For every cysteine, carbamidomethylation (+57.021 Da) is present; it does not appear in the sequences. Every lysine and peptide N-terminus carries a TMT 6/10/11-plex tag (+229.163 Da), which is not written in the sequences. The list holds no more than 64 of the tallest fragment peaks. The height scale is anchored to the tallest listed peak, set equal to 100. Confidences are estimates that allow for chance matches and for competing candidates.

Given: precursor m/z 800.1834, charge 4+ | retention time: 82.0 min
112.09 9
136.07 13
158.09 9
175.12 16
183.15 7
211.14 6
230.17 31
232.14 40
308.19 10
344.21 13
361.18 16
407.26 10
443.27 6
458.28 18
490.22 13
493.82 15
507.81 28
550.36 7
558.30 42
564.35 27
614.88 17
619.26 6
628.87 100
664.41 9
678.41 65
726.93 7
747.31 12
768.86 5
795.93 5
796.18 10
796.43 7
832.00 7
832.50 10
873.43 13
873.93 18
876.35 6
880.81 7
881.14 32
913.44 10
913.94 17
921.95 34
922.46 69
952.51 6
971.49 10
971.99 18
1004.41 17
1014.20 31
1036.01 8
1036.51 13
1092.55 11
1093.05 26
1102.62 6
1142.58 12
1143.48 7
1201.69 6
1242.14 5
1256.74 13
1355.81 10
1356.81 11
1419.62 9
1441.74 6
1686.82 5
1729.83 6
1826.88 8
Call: NVDKVLEVPPIVYLRQEQEEEGR
Confidence: confident
Mods: only the fixed ones
Formula: C136[13C]8H235N35[15N]2O44
Mass error: -14.1 ppm
Matched intensity: 83%
Protein match: Cytosolic acyl coenzyme A thioester hydrolase (Acot7, Q91V12)
Protein positions: 170-192
Organism: Mus musculus
Observed mass: 3196.704 Da
Order not shown by the fragments: P10-I11, V12-R15
Peak labels: b7^2+ = 628.87, y15^2+ 13C = 922.46, b8^2+ = 678.41, b3 = 558.30, y2 = 232.14, y15^2+ = 921.95, cleaved tag = 230.17, b5^2+ = 507.81, b6^2+ = 564.35, y18^2+ 13C = 1093.05, b4^2+ = 458.28, y16^2+ 13C = 971.99, y14^2+ 13C = 873.93, y15-NH3^2+ 13C = 913.94, y8 = 1004.41, y1 = 175.12, y3 = 361.18, y17^2+ 13C = 1036.51, b1 = 344.21, Imm-Y = 136.07, b7 = 1256.74, y14^2+ = 873.43, y4 = 490.22, y6 = 747.31, y18^2+ = 1092.55, b8 13C = 1356.81, int(PPI) = 308.19, y15-NH3^2+ = 913.44, y16^2+ = 971.49, b11^2+ 13C = 832.50, precursor-NH3^4+ 13C = 796.18, int(VPPI) = 407.26, b8 = 1355.81, Imm-R-NH3 = 112.09, y11-NH3 = 1419.62, y1-NH3 = 158.09, y17^2+ = 1036.01, y9-NH3 = 1143.48, y20^3+ = 880.81, b11^2+ = 832.00, int(PI-CO) = 183.15, precursor-NH3^4+ 13C2 = 796.43, b9^2+ = 726.93, b2 = 443.27, y7 = 876.35, y5 = 619.26, int(PI) = 211.14, precursor-NH3^4+ = 795.93

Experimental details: Derived from Mus musculus. Conditions of this sample: run type: fraction series; material: striatum; mixed conditions: vehicle + L-dopa and sitagliptin + L-dopa; fraction: fraction 07. The proteins had been digested by trypsin. Instrument and fragmentation method: Orbitrap Exploris 240, HCD.